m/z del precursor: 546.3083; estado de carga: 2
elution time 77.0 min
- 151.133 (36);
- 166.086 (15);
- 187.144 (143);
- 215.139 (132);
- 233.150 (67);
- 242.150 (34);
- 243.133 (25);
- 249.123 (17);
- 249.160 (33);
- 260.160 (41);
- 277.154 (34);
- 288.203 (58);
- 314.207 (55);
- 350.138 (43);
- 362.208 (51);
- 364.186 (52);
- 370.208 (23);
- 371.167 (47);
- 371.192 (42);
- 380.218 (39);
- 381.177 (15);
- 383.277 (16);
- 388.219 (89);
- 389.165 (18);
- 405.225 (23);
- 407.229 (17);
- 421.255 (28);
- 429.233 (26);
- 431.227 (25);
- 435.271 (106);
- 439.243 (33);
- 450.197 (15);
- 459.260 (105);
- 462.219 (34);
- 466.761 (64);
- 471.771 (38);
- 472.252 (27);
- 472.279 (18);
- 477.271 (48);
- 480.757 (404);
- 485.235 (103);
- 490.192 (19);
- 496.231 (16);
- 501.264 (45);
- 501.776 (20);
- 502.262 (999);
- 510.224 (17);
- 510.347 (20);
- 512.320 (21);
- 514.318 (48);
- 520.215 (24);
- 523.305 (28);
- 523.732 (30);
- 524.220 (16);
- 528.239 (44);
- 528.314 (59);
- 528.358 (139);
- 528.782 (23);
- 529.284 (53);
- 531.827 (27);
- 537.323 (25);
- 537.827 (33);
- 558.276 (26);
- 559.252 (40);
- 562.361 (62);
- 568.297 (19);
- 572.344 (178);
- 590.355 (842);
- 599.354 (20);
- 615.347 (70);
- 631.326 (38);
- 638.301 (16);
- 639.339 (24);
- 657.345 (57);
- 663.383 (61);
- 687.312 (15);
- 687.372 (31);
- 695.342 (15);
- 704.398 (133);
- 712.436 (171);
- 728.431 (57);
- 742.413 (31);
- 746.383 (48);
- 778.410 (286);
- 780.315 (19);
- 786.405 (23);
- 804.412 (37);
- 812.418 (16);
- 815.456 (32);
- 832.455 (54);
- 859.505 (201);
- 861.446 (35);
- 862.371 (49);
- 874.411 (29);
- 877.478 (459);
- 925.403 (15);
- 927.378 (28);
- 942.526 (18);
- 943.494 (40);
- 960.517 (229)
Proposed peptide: YLSLLNQQL
Match probability: 99%
Mods: none | Calculated mass: 1090.6023 Da | Explained intensity: 46% | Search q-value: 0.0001 | Order taken from the database: Y1-L2
Assignments: y2 260.160, y3 388.219, y4 502.262, y5 615.347, y6 728.431, y7 815.456, b2 277.154, b3 364.186, b4 477.271, b5 590.355, b6 704.398, b7 832.455, b8 960.517, y2-H2O 242.150, y2-NH3 243.133, y3-H2O 370.208, y3-NH3 371.192, y4-NH3 485.235, b4-H2O 459.260, b5-H2O 572.344, b6-NH3 687.372, b8-NH3 943.494, a2 249.160, a5 562.361, internal NQQ 371.167
Further peaks fit a co-eluting peptide: TLVDEVFRI [z=2] - b2 215.139, y2 288.203, b3 314.207, b4 429.233, y3 435.271, b5 558.276, b6 657.345, y5 663.383, y6 778.410, b7 804.412, y7 877.478

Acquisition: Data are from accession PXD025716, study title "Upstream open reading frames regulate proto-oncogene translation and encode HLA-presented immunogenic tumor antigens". Organism: Homo sapiens. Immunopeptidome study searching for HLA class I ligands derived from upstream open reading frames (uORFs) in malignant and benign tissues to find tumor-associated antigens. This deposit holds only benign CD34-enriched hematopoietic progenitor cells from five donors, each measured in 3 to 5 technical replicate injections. Protease: none. The technique used to fragment the peptides was CID.